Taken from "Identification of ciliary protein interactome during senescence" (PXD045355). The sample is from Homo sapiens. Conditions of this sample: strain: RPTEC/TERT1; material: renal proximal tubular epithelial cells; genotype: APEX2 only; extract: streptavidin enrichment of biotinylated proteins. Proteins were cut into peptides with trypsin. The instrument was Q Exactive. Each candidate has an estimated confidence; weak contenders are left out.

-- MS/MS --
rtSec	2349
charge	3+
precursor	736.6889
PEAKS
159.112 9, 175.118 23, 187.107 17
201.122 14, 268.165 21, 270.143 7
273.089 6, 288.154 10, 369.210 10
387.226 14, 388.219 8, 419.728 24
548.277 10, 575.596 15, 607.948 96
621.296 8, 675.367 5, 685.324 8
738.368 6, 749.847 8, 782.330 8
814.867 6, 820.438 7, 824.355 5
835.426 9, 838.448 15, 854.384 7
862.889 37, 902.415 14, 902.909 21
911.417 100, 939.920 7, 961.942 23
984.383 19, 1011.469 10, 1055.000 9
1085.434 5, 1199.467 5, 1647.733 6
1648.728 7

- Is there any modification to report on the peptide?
  Modifications to report: none.

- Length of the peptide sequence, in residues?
  Residues: 20.

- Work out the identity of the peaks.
  - y1 +R, 175.118
- y6++, 369.210
- y7 +T, 838.448
- y7++, 419.728
- y12++, 685.324
- y13++ +E, 749.847
- y15++ +PE, 862.889
- y17++ +TP, 961.942
- y18++ +V, 1011.469
- y19++ +S, 1055.000
- b2 +VS, 187.107
- b4 +VT, 387.226
- b17++, 911.417
- y7-H2O, 820.438
- y15-NH3++, 854.384
- b3-H2O, 268.165
- b16-H2O, 1647.733
- b16-NH3, 1648.728
- b17-H2O++, 902.415
- b17-NH3++, 902.909
- a2, 159.112
- internal-VT, 201.122
- internal-SVT-H2O, 270.143
- internal-SVT, 288.154

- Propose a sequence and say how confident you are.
  VSVTPPEESQNSDTPPRPDR
Assignment confidence: almost certain

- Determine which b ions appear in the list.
  b2, b4 and b17.

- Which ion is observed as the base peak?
  m/z 911.417 is b17++: the first 17 residues (VSVTPPEESQNSDTPPR), charge 2+.

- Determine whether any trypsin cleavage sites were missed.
  No missed sites.